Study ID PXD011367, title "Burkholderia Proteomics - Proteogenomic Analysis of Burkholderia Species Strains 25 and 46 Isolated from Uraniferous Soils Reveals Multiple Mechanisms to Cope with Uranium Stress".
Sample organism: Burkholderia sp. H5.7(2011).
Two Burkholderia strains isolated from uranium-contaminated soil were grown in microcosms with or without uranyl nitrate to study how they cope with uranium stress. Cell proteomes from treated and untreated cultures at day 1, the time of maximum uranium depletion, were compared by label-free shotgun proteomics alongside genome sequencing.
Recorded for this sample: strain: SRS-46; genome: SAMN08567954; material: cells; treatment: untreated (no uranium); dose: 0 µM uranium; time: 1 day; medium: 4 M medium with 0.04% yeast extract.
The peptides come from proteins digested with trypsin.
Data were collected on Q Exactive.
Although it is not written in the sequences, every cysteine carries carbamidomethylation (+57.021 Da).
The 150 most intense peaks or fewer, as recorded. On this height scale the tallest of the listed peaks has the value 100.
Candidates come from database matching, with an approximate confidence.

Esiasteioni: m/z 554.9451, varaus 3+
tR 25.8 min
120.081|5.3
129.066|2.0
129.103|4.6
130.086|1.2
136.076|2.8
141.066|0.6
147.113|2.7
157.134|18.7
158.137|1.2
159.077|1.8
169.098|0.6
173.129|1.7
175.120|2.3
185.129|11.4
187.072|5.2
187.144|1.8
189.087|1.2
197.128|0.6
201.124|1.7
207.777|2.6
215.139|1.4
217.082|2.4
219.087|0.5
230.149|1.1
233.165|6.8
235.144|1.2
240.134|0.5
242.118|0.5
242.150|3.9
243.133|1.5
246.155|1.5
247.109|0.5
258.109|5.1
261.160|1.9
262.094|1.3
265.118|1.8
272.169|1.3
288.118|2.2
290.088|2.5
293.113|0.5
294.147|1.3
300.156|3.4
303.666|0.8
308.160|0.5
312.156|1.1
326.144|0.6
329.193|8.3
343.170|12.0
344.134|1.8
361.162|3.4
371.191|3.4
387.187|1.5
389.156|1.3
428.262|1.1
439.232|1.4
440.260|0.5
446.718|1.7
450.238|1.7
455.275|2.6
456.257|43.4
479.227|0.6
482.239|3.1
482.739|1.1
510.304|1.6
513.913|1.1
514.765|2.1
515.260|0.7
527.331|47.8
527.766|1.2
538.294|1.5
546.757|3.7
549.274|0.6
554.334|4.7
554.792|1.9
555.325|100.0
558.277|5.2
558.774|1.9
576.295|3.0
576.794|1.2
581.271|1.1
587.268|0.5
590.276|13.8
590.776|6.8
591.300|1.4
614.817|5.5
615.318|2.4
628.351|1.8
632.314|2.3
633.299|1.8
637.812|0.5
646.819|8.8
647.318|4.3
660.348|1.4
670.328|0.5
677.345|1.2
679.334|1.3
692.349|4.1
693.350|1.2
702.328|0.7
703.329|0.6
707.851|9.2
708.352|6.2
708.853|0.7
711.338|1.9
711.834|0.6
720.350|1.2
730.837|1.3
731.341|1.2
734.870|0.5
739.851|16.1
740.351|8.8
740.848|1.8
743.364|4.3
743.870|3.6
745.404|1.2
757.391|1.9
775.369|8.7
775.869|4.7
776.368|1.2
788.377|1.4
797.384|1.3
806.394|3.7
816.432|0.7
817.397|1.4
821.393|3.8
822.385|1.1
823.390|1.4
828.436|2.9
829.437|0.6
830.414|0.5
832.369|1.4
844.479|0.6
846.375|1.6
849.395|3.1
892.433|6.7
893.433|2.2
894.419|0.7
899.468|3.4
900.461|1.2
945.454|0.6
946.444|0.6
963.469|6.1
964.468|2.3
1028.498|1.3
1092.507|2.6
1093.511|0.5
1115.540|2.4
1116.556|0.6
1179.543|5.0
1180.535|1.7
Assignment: LAGELSEAAEGRGGAM(ox)K
Confidence: 99%
Modifications: oxidation on M16 | Chemical formula: C67H115N21O26S | Precursor mass error: +5.5 ppm | Share of listed intensity explained: 44% | Cleavages seen: 14 of 16 | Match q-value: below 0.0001 | Order taken from the database: G13-A15
Labelled peaks:
129.103 → y1-H2O
130.086 → y1-NH3
147.113 → y1
157.134 → a2
158.137 → a2 13C
185.129 → b2
230.149 → y2-CH4SO
242.150 → b3
258.109 → int AGE
288.118 → int SEA
294.147 → y2
300.156 → int GEL
343.170 → int EGR
371.191 → b4
387.187 → int GELS
446.718 → y9²⁺
450.238 → y10-CH4SO²⁺
479.227 → y5
482.239 → y10²⁺
482.739 → y10²⁺ 13C
546.757 → y11²⁺
549.274 → p-NH3³⁺
558.277 → y12-CH4SO²⁺
558.774 → y12-CH4SO²⁺ 13C
581.271 → y12-H2O²⁺
590.276 → y12²⁺
590.776 → y12²⁺ 13C
614.817 → y13-CH4SO²⁺
615.318 → y13-CH4SO²⁺ 13C
628.351 → y7-CH4SO
637.812 → y13-H2O²⁺
646.819 → y13²⁺
647.318 → y13²⁺ 13C
692.349 → y7
693.350 → y7 13C
702.328 → y14-H2O²⁺
707.851 → y15-CH4SO²⁺
708.352 → y15-CH4SO²⁺ 13C
708.853 → y15-CH4SO²⁺ 13C2
711.338 → y14²⁺
711.834 → y14²⁺ 13C
730.837 → y15-H2O²⁺
731.341 → y15-H2O²⁺ 13C
739.851 → y15²⁺
740.351 → y15²⁺ 13C
740.848 → y15²⁺ 13C2
743.364 → y16-CH4SO²⁺
743.870 → y16-CH4SO²⁺ 13C
757.391 → y8-CH4SO
775.369 → y16²⁺
775.869 → y16²⁺ 13C
776.368 → y16²⁺ 13C2
821.393 → y8
828.436 → y9-CH4SO
829.437 → y9-CH4SO 13C
892.433 → y9
893.433 → y9 13C
899.468 → y10-CH4SO
945.454 → y10-H2O
946.444 → y10-NH3
963.469 → y10
964.468 → y10 13C
1028.498 → b11
1092.507 → y11
1093.511 → y11 13C
1115.540 → y12-CH4SO
1179.543 → y12